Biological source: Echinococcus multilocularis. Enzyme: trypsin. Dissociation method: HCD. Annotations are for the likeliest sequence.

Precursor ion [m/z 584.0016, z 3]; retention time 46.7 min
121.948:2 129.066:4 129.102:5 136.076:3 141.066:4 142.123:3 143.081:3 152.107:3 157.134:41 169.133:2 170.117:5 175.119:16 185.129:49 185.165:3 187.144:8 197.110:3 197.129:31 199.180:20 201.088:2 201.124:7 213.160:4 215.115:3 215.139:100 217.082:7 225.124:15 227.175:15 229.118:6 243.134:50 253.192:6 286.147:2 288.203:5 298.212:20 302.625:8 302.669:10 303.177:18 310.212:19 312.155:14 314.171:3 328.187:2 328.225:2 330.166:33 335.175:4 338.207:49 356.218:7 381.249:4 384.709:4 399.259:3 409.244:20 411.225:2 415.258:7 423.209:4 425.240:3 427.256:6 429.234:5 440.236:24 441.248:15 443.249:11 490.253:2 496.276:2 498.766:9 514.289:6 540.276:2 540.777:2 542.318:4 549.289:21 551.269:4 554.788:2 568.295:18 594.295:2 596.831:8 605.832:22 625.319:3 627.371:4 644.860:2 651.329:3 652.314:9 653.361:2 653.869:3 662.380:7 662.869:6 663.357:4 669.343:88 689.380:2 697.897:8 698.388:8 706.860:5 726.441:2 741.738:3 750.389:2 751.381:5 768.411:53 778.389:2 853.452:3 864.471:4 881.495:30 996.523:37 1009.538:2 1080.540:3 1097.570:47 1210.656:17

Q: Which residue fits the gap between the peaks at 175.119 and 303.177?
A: With a residue mass of 128.059, glutamine (Q) matches the gap of 128.058.

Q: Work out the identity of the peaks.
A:
  175.119 y1
  303.177 y2
  440.236 y3
  568.295 y4
  669.343 y5
  335.175 y5++
  768.411 y6
  384.709 y6++
  881.495 y7
  441.248 y7++
  996.523 y8
  498.766 y8++
  1097.570 y9
  549.289 y9++
  1210.656 y10
  605.832 y10++
  697.897 y12++
  243.134 b2
  356.218 b3
  427.256 b4
  423.209 y3-NH3
  551.269 y4-NH3
  651.329 y5-H2O
  652.314 y5-NH3
  751.381 y6-NH3
  864.471 y7-NH3
  490.253 y8-NH3++
  1080.540 y9-NH3
  540.777 y9-NH3++
  596.831 y10-H2O++
  689.380 y12-NH3++
  225.124 b2-H2O
  338.207 b3-H2O
  409.244 b4-H2O
  215.139 a2
  328.225 a3
  399.259 a4
  157.134 internal-IA-CO
  185.129 internal-IA
  185.165 internal-LV-CO
  199.180 internal-LI-CO
  201.124 internal-VT
  213.160 internal-LV
  217.082 internal-TD
  227.175 internal-LI
  229.118 internal-DL
  298.212 internal-LIA
  312.155 internal-LTD-H2O
  328.187 internal-DLV
  330.166 internal-LTD
  429.234 internal-TDLV
  443.249 internal-ILTD

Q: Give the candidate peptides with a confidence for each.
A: ELIAILTDLVTQHQR 99%

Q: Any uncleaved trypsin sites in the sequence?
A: None.

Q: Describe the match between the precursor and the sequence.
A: The calculated m/z is 584.0001, so the error is +2.6 ppm.